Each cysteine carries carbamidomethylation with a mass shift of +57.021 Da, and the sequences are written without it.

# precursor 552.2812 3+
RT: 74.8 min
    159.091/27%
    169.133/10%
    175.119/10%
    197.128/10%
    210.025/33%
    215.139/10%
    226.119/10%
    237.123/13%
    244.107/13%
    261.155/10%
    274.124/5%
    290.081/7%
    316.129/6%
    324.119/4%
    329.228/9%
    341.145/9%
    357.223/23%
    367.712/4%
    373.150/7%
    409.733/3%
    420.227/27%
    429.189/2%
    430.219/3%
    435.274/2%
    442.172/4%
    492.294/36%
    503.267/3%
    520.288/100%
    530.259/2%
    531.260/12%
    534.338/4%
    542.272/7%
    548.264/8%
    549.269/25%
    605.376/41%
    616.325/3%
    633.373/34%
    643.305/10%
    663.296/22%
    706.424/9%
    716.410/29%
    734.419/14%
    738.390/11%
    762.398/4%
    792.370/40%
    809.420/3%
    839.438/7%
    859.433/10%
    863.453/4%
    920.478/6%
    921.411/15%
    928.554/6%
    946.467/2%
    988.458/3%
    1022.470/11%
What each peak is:
| m/z | ion |
|---|---|
| 420.227 | y3 +CIK |
| 549.269 | y4 +E |
| 792.370 | y6 +GW |
| 921.411 | y7 +E |
| 1022.470 | y8 +T |
| 357.223 | b3 +RSL |
| 520.288 | b4 +Y |
| 633.373 | b5 +I |
| 734.419 | b6 +T |
| 367.712 | b6^2 |
| 863.453 | b7 +E |
| 920.478 | b8 +G |
| 531.260 | y4-H2O |
| 503.267 | b4-NH3 |
| 716.410 | b6-H2O |
| 329.228 | a3 |
| 492.294 | a4 |
| 605.376 | a5 |
| 706.424 | a6 |
| 197.128 | int. IT-H2O |
| 215.139 | int. IT |
| 244.107 | int. GW |
| 274.124 | int. CI |
| 290.081 | int. EC |
| 316.129 | int. WE |
| 373.150 | int. EGW |
| 159.091 | imm(W) |
Sequence: RSLYITEGWECIK
Confidence: 99%
Chemical formula: C74H115N19O22S | Theoretical neutral mass: 1653.8185 Da | Cleavages seen: 8 of 12 | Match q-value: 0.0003 | Protein match: Venom factor isoform X1 (LOC106592053, A0ABM3DZ83) | Organism: Salmo salar | Order taken from the database: R1-L3, C11-K13

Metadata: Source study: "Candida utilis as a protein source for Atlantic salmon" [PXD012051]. The sample was sourced from Salmo salar. Sample conditions: material: blood plasma. The sample was digested using trypsin. The instrument was Q Exactive.